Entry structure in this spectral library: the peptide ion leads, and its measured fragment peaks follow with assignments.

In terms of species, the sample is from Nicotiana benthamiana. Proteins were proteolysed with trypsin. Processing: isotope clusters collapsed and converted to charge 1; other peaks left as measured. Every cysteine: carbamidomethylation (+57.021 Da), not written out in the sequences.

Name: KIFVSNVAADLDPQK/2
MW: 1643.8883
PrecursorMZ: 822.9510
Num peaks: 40
101.107 2 a1+
120.081 3 imm(F)
129.102 30 y1-H2O+
136.076 3
147.113 6 y1+
197.165 3
226.118 9 int PQ
231.149 3
240.098 4
242.186 3 b2+
261.160 4 int IF
340.198 3
351.166 3
354.214 2 y3-H2O+
368.193 7
372.224 43 y3+
389.254 3 b3+
460.328 4 a4+
487.251 4 y4+
488.322 5 b4+
600.336 6 y5+
715.363 4 y6+
786.400 6 y7+
788.466 6 b7+
804.378 3
814.440 5 precursor-NH3++
857.436 17 y8+
859.502 4 b8+
930.538 3 b9+
956.505 6 y9+
1045.568 7 b10+
1070.547 7 y10+
1157.577 24 y11+
1256.648 13 y12+
1273.678 26 b12+
1277.673 25
1403.716 23 y13+
1516.805 5 y14+
1628.853 3
1644.896 100 precursor+
Confidence: 0.99

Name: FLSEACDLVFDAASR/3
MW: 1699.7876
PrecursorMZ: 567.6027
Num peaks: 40
102.055 3 imm(E)
120.081 58 imm(F)
123.080 4
129.102 4
133.043 3 imm(C(cam))
133.086 8
136.075 4
147.113 4
173.128 3 int LS-CO
175.119 8 y1+
200.139 4
201.123 5 int LS
219.149 4
233.165 14 a2+
235.107 3 int FD-CO
244.165 5
261.160 7 b2+
262.150 3 y2+
263.103 7 int FD
288.118 3 int SEA
333.188 7 y3+
347.102 5 int ACD
404.225 41 y4+
519.252 40 y5+
530.259 3 b5-H2O+
548.272 7 b5+
563.176 6
658.249 4
666.320 100 y6+
676.258 4
765.387 28 y7+
805.316 5 b7-H2O+
823.327 26 b7+
878.474 3 y8+
908.412 4 a8+
918.400 5 b8-H2O+
936.413 8 b8+
1481.736 4
1552.770 5
1701.839 9
Confidence: 0.99

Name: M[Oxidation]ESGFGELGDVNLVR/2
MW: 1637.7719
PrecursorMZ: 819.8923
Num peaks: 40
120.081 10 imm(F)
175.119 16 y1+
185.092 5
213.087 6 b2-CH4SO+
249.090 17 a2+
259.074 13 b2-H2O+
274.187 7 y2+
277.085 41 b2+
300.119 3 b3-CH4SO+
346.107 4 b3-H2O+
364.117 15 b3+
387.271 3 y3+
403.127 6 b4-H2O+
421.139 9 b4+
478.193 3
501.314 11 y4+
504.210 3 b5-CH4SO+
540.212 15 a5+
568.207 7 b5+
600.382 22 y5+
607.217 3 b6-H2O+
715.410 10 y6+
736.259 3 b7-H2O+
754.270 6 b7+
772.430 67 y7+
849.343 3 b8-H2O+
885.514 57 y8+
1014.556 21 y9+
1053.570 4 y10-H2O+
1071.578 100 y10+
1218.647 28 y11+
1275.668 48 y12+
1344.689 5 y13-H2O+
1362.700 59 y13+
1491.741 5 y14+
1501.725 12
1556.765 7
1574.780 9
1602.752 4
1620.769 10
Confidence: 0.99

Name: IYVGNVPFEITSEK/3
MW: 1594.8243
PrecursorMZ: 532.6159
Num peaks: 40
102.055 7 imm(E)
110.071 13
120.081 34 imm(F)
129.102 11 y1-H2O+
136.076 26 imm(Y)
147.113 14 y1+
172.071 7 int GN
175.119 14
183.113 9
187.144 7 int IT-CO
199.180 15
215.139 8 int IT
217.134 13 int PF-CO
245.128 9 int PF
249.160 19 a2+
271.140 22 int VGN
277.154 18 b2+
363.187 8 y3+
374.171 10 int PFE
434.203 7 int YVGN
464.234 17 y4+
515.297 9
547.288 13 b5+
577.318 14 y5+
581.330 8
646.356 13 b6+
652.367 23
706.360 29 y6+
716.372 28
737.382 10
770.451 12
801.463 10
820.334 8
829.459 28
850.465 11
853.429 35 y7+
933.415 9
950.483 100 y8+
1063.546 17
1366.725 15
Confidence: 0.99